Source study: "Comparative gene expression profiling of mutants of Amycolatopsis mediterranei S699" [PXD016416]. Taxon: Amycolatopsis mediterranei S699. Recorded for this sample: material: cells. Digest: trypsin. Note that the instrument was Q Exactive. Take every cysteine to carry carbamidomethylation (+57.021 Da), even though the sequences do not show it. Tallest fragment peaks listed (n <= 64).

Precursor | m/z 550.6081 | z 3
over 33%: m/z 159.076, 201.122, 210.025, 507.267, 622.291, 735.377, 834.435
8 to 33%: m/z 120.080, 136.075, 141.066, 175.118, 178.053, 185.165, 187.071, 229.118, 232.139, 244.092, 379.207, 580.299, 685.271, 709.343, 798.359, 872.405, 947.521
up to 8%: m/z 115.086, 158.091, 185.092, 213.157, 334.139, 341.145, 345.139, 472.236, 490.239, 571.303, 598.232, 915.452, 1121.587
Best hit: GEGTPSSSLVLDQFGR (prob. 99%)
Mods: none | Formula: C70H112N20O26 | Theoretical neutral mass: 1648.8057 Da | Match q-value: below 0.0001 | Source protein: ATP-dependent Clp protease ATP-binding subunit ClpC (RAM_44790, A0A9R0P745) | Protein positions: 138-153 | Organism: Amycolatopsis mediterranei | Stretches of unproven order: G1-E2, P5-S6
Ion assignments:
120.080: Imm-F
158.091: y1-NH3
159.076: a2
175.118: y1
185.092: PS internal
185.165: LV-CO internal
187.071: b2
201.122: SL internal
213.157: LV internal
229.118: LD internal
232.139: y2
244.092: b3
345.139: b4
379.207: y3
472.236: PSSSL internal
490.239: y4-NH3
507.267: y4
571.303: PSSSLV internal
622.291: y5
685.271: b8-H2O
735.377: y6
798.359: b9-H2O
834.435: y7
947.521: y8
1121.587: y10